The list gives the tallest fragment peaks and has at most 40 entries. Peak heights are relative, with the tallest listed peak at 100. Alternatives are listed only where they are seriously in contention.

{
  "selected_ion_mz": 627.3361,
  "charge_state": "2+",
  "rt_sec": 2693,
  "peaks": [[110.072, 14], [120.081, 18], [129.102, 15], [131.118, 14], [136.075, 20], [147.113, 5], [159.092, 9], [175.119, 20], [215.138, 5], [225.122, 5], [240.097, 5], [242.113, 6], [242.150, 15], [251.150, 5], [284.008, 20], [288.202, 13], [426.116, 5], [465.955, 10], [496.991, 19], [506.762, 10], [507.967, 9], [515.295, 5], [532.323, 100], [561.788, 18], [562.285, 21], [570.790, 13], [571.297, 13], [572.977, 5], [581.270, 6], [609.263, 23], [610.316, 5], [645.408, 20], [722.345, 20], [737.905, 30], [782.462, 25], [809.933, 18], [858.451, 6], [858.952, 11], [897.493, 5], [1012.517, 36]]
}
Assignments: 110.072 Imm-H, 120.081 Imm-F, 175.119 y1, 225.122 b2-NH3, 242.150 b2, 251.150 internal-HI, 288.202 y2, 506.762 y8++, 515.295 y4-NH3, 532.323 y4, 561.788 y9-H2O++, 562.285 y9-NH3++, 570.790 y9++, 571.297 y9++ iso1, 581.270 a5, 609.263 b5, 645.408 y5, 722.345 b6, 782.462 y6, 897.493 y7, 1012.517 y8
Peptide call: IQDDHIPFLR
How sure: secure, 99%
Close rivals: none close
Modified residues: none | Elemental formula: C57H88N16O16 | Monoisotopic mass: 1252.6564 Da | Mass error: +1.0 ppm | Intensity explained: 65% | Bonds covered: 8 of 9 | Protein's organism: Homo sapiens | Neutral mass: 1252.658 Da | Order not shown by the fragments: P7-F8

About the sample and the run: Organism of origin: Homo sapiens. Fragmentation was done with HCD.